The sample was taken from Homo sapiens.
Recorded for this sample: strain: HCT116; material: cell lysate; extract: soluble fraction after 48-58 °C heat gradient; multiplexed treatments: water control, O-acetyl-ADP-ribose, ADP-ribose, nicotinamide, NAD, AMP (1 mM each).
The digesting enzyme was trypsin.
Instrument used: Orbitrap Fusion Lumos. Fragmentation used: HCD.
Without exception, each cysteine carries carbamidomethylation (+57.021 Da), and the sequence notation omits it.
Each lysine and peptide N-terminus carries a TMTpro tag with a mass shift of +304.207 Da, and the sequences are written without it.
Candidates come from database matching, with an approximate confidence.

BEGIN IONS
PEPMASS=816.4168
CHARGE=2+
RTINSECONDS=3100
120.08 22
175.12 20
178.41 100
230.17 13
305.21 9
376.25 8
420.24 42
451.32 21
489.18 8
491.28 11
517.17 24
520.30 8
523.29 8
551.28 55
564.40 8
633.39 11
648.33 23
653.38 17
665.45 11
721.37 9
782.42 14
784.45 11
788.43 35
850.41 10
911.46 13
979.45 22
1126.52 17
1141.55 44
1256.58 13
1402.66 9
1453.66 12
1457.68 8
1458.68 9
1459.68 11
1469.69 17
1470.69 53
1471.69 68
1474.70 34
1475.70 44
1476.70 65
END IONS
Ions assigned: y1 175.12, y5 653.38, y6 782.42, y7 911.46, y9 1141.55, y10 1256.58, b1 376.25, b2 491.28, b4 721.37, b5 850.41, b6 979.45, b7 1126.52, internal TEEE 489.18, Imm-F 120.08, cleaved tag 305.21
Potential peptides:
* ADTEEEFLAFR (0.99)
Chemical formula: C67[13C]7H111N15[15N]2O24
Calculated monoisotopic mass: 1630.8163 Da
Error: +1.7 ppm
Bond coverage: 7 of 10
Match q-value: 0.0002
From protein: Proliferation marker protein Ki-67 (MKI67, P46013)
Location: 1762-1772
Organism: Homo sapiens
Precursor neutral mass: 1630.819 Da
Order not shown by the fragments: T3-E4, L8-F10